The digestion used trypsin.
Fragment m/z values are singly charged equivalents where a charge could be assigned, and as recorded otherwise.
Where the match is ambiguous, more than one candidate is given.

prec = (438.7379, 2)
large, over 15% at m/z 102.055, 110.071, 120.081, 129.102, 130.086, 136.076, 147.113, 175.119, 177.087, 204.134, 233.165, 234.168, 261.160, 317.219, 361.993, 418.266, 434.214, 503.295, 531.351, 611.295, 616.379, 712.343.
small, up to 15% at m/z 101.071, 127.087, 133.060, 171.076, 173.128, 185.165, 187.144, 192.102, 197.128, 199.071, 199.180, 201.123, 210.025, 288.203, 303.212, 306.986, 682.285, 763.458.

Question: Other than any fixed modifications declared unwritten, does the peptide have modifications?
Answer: No, none.

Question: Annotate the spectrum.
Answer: 147.113 y1 +K, 204.134 y2 +G, 317.219 y3 +L, 418.266 y4 +T, 531.351 y5 +I, 129.102 y1-H2O, 130.086 y1-NH3, 201.123 y4-NH3²⁺, 199.071 b2-H2O, 102.055 a1

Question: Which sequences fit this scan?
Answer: ESEITLGK
Assignment confidence: 0.99